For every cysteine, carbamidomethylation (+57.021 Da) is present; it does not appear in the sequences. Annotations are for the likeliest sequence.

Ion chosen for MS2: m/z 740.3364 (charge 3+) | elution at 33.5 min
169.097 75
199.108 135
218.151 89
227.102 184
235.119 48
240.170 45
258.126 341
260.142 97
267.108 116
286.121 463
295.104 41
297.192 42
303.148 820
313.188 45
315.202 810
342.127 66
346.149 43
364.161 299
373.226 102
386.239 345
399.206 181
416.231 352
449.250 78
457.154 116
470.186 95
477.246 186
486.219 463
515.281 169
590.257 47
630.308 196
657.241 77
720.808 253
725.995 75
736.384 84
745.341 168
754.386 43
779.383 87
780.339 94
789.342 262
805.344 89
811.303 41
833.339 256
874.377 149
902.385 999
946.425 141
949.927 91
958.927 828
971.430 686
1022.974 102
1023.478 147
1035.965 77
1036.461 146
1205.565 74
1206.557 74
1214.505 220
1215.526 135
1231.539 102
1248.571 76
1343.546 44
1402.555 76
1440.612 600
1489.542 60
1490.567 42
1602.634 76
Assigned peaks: y2 218.151; y3 315.202; y4 386.239; y5 515.281; y6 630.308; y7 745.341; y8 874.377; y9 971.430; y9++ 486.219; y12 1214.505; y13 1343.546; y14 1440.612; y14++ 720.808; y15++ 789.342; y17++ 902.385; y18++ 958.927; y19++ 1022.974; b2 303.148; b3 416.231; b6 779.383; b11 1248.571; y3-H2O 297.192; y15-H2O++ 780.339; y18-H2O++ 949.927; b2-NH3 286.121; b3-NH3 399.206; b11-NH3 1231.539; int(AP) 169.097; int(PE-CO) 199.108; int(PE) 227.102; int(HP) 235.119; int(EH) 267.108; int(PED) 342.127; int(PEH-H2O) 346.149; int(PEH) 364.161; int(PEDD) 457.154; int(PEGGE) 470.186; int(LPEH) 477.246; int(PEHPE) 590.257; y19++ 13C 1023.478
Match: (carb)-MKLPEHPEGGEPEDDEAPAK
Estimated confidence: very high, 99%
Formula: C93H143N25O36S | Precursor error: +1.1 ppm | Bond coverage: 15 of 19 | Protein: Cell growth-regulating nucleolar protein (LYAR, Q9NX58) | Organism: Homo sapiens | Observed mass: 2217.987 Da | Stretches of unproven order: P4-E5, G9-E11, A19-K20

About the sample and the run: This sample is of Homo sapiens origin. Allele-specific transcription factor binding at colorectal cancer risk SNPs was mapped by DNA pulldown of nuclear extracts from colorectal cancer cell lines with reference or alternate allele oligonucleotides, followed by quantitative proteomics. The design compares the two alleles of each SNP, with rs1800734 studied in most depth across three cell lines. Conditions of this sample: strain: LoVo. Proteins were subjected to digestion with trypsin. Fragmentation mode: HCD.